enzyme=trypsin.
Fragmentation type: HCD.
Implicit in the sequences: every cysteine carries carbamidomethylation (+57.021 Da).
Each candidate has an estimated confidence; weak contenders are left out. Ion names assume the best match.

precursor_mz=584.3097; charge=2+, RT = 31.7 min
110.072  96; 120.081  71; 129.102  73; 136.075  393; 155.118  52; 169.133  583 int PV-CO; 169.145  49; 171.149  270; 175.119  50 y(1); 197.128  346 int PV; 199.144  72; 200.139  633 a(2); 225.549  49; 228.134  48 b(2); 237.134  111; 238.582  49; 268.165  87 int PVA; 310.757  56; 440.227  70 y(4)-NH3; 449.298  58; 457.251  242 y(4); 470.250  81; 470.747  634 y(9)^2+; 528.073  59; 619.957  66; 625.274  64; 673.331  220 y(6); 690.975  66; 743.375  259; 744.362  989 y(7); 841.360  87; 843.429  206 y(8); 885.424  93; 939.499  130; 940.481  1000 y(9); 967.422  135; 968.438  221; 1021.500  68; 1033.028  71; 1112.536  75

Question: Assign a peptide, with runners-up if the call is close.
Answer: NIPVATN[Deamidated]NPAR (99%)